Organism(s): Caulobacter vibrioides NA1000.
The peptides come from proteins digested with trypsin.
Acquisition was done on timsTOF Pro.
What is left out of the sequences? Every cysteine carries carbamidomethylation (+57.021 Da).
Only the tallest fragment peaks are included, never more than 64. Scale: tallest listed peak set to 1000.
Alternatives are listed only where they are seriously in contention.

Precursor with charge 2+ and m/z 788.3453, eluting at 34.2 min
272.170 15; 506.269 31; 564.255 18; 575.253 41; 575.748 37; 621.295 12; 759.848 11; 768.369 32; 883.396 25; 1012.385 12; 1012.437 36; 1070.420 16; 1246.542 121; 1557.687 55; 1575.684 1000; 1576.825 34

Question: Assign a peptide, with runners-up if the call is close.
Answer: (-17.03)-QFAPHEDFDAYPR
Confidence: almost certain, 99%

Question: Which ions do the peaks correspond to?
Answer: y2+ = 272.170; y4+ = 506.269; b5+ = 564.255; y9++ = 575.253; y5+ = 621.295; y6+ = 768.369; y7+ = 883.396; y8+ = 1012.437; b9+ = 1070.420; y10+ = 1246.542; prec+ = 1575.684

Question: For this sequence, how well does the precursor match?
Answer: The theoretical value, m/z 788.3468, yields a relative error of -1.9 ppm.